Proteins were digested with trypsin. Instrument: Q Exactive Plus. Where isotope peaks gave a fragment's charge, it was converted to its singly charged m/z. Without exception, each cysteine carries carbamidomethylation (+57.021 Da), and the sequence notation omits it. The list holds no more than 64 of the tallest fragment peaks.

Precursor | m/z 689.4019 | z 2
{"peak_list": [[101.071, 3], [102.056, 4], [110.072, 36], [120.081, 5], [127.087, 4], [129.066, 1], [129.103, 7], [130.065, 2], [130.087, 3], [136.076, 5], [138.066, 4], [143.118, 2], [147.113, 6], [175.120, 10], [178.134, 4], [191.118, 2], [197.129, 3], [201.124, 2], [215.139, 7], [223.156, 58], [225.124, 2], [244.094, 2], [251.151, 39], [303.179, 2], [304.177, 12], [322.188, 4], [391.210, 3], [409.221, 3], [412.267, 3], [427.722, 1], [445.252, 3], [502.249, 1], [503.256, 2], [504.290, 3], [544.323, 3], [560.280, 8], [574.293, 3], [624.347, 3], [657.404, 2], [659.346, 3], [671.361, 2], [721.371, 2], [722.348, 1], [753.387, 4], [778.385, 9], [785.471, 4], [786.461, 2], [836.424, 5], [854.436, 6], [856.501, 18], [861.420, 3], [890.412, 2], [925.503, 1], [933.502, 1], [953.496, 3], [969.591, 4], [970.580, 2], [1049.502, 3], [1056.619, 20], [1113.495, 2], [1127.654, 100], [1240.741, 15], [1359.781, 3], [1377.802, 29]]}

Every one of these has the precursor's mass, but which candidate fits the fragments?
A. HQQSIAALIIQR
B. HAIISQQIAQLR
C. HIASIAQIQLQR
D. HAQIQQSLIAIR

C

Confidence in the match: 0.99
Explained peaks: immonium Q (101.071), immonium H (110.072), y1 (175.120), int SI (201.124), a2 (223.156), b2 (251.151), y2 (303.179), b3-H2O (304.177), b3 (322.188), b4-H2O (391.210), b4 (409.221), b5-H2O (504.290), y4 (544.323), y5 (657.404), y6 (785.471), y7 (856.501), y8 (969.591), y9 (1056.619), y10 (1127.654), y11 (1240.741), precursor (1377.802)